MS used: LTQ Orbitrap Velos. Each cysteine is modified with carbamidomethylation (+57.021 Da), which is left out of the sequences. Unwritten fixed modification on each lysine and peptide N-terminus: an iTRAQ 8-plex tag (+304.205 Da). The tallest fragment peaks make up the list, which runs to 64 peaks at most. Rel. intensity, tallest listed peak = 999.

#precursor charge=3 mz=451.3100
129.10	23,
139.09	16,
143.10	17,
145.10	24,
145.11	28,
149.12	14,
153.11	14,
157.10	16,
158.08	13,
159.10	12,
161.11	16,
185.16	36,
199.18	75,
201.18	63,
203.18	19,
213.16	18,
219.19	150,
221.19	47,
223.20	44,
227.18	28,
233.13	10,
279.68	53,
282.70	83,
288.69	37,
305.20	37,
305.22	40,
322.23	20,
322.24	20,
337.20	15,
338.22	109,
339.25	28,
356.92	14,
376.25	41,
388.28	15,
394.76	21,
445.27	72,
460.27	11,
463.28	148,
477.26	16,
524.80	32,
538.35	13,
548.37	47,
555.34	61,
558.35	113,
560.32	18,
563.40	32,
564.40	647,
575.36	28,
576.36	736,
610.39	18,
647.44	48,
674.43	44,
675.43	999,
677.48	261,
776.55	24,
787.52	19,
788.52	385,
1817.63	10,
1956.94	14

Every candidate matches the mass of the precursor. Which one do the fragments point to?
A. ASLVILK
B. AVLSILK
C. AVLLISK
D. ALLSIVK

Answer: A, ASLVILK.

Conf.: 0.99
Marked peaks:
y2+ 564.40
y2++ 282.70
y3+ 677.48
y3++ 339.25
y4+ 776.55
b1+ 376.25
b2+ 463.28
b3+ 576.36
b4+ 675.43
b5+ 788.52
b2-H2O+ 445.27
b3-H2O+ 558.35
a3+ 548.37
a4+ 647.44
LV-CO internal 185.16
IL-CO internal 199.18
LV internal 213.16
IL internal 227.18
tag ion 305.22